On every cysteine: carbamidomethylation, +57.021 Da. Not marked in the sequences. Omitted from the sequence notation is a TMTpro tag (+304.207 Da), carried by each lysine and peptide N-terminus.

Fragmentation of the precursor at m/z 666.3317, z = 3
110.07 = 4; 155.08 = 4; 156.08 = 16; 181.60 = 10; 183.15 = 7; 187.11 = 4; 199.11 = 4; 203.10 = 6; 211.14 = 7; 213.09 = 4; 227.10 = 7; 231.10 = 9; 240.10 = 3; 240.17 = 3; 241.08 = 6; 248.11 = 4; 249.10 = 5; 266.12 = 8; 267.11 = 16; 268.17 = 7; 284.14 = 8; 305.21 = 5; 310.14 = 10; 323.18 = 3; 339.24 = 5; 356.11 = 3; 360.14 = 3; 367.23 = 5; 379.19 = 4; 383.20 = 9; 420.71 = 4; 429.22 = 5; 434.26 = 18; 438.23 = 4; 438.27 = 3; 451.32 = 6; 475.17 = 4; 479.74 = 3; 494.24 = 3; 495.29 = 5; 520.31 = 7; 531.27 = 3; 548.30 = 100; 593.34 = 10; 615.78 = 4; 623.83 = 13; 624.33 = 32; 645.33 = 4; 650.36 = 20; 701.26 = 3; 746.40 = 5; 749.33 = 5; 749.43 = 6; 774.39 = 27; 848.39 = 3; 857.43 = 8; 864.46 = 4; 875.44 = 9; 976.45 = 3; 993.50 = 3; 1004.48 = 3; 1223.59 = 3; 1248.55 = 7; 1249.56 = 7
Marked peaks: 156.08 is y1 +H | 284.14 is y2 +Q | 383.20 is y3 +V | 593.34 is y5 +PI | 650.36 is y6 +G | 749.43 is y7 +V | 864.46 is y8 +D | 993.50 is y9 +E | 1223.59 is y11 +TE | 434.26 is b1 +E | 548.30 is b2 +N | 774.39 is b4 +PE | 875.44 is b5 +T | 1004.48 is b6 +E | 1248.55 is b8 +ED | 266.12 is y2-H2O | 267.11 is y2-NH3 | 531.27 is b2-NH3 | 857.43 is b5-H2O | 520.31 is a2 | 746.40 is a4 | 155.08 is int GP | 183.15 is int PI-CO | 199.11 is int PE-CO | 203.10 is int ET-CO | 211.14 is int PI | 213.09 is int ET-H2O | 227.10 is int PE | 231.10 is int ET | 268.17 is int GPI | 360.14 is int ETE | 367.23 is int VGPI | 438.27 is int PIVQ | 475.17 is int TEED | 701.26 is int PETEED | 110.07 is immonium H | 305.21 is cleaved tag | 1249.56 is b8 isotope
Rank 1: ENPETEEDVGPIVQH
Probability: 99%
Modified residues: only the fixed ones; Formula: C79[13C]7H134N20[15N]2O32; Share of listed intensity explained: 71%; Backbone bonds with an ion: 12 of 14; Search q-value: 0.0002; Source protein: Integrin alpha-V (Itgav, P43406); Location: 794-808; Protein's organism: Mus musculus; Precursor neutral mass: 1995.973 Da; Specificity: one end was not made by the enzyme; Order taken from the database: P3-E4, P11-I12

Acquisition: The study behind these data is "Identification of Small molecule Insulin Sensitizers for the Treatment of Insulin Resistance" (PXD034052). Sample organism: Mus musculus. Experimental condition: multiplex: pooled TMTpro-16plex channels of mixed experimental conditions. Digestion protease: trypsin. Mass spectrometer Orbitrap Eclipse, fragmentation HCD.